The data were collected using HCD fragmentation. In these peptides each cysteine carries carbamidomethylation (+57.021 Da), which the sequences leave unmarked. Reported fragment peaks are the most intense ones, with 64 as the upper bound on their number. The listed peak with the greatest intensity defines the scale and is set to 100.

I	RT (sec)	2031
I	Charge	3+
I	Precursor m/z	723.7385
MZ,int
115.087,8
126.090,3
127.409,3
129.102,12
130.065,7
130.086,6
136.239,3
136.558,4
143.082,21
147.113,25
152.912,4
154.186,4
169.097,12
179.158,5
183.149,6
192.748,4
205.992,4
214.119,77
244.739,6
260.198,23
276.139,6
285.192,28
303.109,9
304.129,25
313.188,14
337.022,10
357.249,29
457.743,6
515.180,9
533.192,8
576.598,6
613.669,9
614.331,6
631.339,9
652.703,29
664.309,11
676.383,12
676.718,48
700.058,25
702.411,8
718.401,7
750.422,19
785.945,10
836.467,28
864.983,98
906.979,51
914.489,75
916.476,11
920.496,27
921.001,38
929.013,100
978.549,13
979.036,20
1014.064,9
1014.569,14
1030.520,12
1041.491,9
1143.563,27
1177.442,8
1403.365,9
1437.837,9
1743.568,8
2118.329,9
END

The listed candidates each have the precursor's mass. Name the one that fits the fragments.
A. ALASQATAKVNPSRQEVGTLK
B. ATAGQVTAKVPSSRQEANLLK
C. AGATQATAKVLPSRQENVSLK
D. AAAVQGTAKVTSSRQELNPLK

It is D, AAAVQGTAKVTSSRQELNPLK.

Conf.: 0.99
Annotated peaks: 115.087 = a2 | 129.102 = y1-H2O | 130.086 = y1-NH3 | 143.082 = b2 | 147.113 = y1 | 214.119 = b3 | 260.198 = y2 | 285.192 = a4 | 313.188 = b4 | 357.249 = y3 | 652.703 = y18+++ | 676.383 = y19+++ | 700.058 = y20+++ | 750.422 = y13++ | 785.945 = y14++ | 836.467 = y15++ | 864.983 = y16++ | 906.979 = b18++ | 920.496 = y17-NH3++ | 921.001 = y17-NH3++ iso1 | 929.013 = y17++ | 978.549 = y18++ | 1014.064 = y19++ | 1014.569 = y19++ iso1